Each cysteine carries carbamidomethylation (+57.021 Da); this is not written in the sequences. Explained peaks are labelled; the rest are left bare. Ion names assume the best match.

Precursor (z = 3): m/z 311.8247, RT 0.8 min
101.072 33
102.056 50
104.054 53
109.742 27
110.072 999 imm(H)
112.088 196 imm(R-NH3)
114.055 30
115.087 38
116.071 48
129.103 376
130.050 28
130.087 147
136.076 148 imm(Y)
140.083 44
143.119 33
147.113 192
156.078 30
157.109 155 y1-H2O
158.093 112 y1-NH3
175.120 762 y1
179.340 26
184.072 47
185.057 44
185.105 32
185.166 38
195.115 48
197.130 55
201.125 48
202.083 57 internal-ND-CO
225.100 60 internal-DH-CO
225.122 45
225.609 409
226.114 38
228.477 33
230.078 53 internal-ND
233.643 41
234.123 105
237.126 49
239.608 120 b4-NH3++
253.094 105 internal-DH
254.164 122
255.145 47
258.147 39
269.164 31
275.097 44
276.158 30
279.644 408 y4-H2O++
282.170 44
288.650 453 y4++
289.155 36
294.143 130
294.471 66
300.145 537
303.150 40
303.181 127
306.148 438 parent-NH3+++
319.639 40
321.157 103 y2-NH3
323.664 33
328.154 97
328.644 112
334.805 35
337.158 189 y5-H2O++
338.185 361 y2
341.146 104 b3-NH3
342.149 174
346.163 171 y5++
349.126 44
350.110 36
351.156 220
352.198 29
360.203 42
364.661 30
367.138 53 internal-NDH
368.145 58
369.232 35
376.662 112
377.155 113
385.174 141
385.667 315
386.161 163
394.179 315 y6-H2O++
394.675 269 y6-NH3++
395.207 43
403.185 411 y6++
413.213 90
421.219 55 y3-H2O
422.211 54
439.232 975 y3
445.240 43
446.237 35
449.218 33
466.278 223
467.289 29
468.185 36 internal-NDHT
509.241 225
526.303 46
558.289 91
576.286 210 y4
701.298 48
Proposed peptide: KNDHTYR
P(correct): 99%
Modified residues: none
Calculated monoisotopic mass: 932.4464 Da
Explained intensity: 54%
Organism: Homo sapiens
Neutral mass: 932.452 Da
Order not fixed by the main ion series: none

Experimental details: The biological source of the sample is Homo sapiens. The sample: material: cell line; strain: TYKNU. enzyme=trypsin. These are HCD spectra.